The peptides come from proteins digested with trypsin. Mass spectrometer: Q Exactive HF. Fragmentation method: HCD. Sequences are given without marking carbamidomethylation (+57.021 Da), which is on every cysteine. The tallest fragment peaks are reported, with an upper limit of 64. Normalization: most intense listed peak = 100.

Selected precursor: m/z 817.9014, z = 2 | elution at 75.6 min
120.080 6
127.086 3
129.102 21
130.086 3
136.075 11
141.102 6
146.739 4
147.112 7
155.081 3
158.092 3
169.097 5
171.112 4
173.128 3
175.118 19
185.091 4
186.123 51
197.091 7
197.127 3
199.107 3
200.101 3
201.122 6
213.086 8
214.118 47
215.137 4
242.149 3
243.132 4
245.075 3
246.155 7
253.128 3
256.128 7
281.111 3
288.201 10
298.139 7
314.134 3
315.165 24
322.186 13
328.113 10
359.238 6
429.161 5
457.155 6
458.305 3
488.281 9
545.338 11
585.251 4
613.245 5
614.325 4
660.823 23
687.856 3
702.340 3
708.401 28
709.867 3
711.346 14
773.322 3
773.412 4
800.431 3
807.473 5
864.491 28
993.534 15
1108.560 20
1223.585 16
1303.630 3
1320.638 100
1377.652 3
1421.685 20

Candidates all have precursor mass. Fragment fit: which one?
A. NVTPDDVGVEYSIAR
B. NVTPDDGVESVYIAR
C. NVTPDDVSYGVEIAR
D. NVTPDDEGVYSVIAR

D, sequence NVTPDDEGVYSVIAR.

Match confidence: 99%
Peak labels: Y immonium = 136.08 | y1-17 = 158.09 | TP-28 internal = 171.11 | VT-28 internal = 173.13 | y1 = 175.12 | PD-28 internal = 185.09 | a2 = 186.12 | b2-17 = 197.09 | TP internal = 199.11 | VT internal = 201.12 | PD internal = 213.09 | b2 = 214.12 | DE internal = 245.08 | y2 = 246.16 | b3-17 = 298.14 | TPD internal = 314.13 | b3 = 315.17 | PDD internal = 328.11 | y3 = 359.24 | TPDD internal = 429.16 | PDDE internal = 457.16 | y4 = 458.31 | y5 = 545.34 | PDDEGV internal = 613.25 | y12^2+ = 660.82 | y13-18^2+ = 702.34 | y6 = 708.40 | y13^2+ = 711.35 | y7 = 807.47 | y8 = 864.49 | y9 = 993.53 | y10 = 1108.56 | y11 = 1223.59 | y12 = 1320.64 | y13 = 1421.69